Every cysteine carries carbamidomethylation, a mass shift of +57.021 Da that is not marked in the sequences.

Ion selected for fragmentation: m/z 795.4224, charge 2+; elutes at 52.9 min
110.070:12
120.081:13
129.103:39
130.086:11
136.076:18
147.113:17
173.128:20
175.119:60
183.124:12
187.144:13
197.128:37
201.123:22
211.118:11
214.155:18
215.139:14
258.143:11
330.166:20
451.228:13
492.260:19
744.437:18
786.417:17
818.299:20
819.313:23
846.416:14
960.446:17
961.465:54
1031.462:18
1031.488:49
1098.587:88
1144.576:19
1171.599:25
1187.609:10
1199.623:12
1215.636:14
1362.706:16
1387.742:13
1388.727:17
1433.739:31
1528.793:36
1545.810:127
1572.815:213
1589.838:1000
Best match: K[Formyl]AYTPQENALATVR (confidence 70%); [Formyl]-KAYTPQENALATVR (confidence 10%)
Protein match: Fructose-bisphosphate aldolase (P53442) | Position in protein: 242-255 | Taxon: Schistosoma mansoni
Peak labels for the first candidate:
  129.10 a1
  136.08 imm(Y)
  175.12 y1
  492.26 y9-H2O²⁺
  744.44 y7
  786.42 precursor-H2O²⁺
  846.42 b7
  960.45 b8
  1031.49 b9
  1098.59 y10
  1144.58 b10
  1199.62 y11
  1362.71 y12
  1433.74 y13
  1589.84 precursor

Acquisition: The origin of the sample is Schistosoma mansoni. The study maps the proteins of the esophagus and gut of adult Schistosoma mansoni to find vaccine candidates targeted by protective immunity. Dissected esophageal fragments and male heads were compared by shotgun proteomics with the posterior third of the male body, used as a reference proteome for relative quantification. Conditions of this sample: material: male posterior third (back end); time: adult, 45 days after mouse infection; sex: male. Protease: trypsin.